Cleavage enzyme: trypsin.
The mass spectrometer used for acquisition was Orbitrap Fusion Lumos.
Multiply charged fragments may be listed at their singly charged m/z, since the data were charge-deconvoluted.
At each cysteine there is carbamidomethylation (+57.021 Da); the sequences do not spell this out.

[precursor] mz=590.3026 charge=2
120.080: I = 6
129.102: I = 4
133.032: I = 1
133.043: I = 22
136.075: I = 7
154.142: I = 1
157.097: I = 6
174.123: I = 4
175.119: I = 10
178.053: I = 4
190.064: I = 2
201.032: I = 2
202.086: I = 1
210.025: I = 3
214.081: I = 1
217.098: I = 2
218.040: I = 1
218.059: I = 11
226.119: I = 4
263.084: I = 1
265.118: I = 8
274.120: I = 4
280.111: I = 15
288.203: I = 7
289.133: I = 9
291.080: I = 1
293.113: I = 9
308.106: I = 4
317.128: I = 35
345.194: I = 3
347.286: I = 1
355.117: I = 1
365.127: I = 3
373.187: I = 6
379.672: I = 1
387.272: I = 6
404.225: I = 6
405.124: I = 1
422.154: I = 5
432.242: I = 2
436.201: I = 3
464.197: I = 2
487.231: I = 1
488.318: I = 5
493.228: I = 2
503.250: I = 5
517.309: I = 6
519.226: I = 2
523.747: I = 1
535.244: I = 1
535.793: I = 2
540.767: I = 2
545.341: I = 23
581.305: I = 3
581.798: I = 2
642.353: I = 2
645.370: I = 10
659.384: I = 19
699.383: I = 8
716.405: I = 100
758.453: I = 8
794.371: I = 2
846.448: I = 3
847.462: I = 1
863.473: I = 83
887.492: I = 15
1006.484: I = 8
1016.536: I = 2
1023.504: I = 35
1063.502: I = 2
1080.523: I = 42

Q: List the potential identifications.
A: VGCFGNGTVLR 0.99

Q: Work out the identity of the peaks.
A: 716.405 is y7 | 863.473 is y8 | 1080.523 is y10 | 1023.504 is y9 | 317.128 is b3 | 545.341 is y5 | 133.043 is immonium C(cam) | 659.384 is y6 | 280.111 is int CF-CO | 218.059 is int GC | 175.119 is y1 | 289.133 is a3 | 1006.484 is y9-NH3 | 699.383 is y7-NH3 | 288.203 is y2 | 387.272 is y3 | 120.080 is immonium F | 157.097 is b2 | 503.250 is y9-H2O²⁺ | 488.318 is y4 | 129.102 is a2 | 308.106 is int CF | 846.448 is y8-NH3 | 365.127 is int GCF | 436.201 is a4 | 432.242 is y8²⁺ | 464.197 is b4 | 540.767 is y10²⁺ | 1063.502 is y10-NH3 | 190.064 is int GC-CO | 642.353 is y6-NH3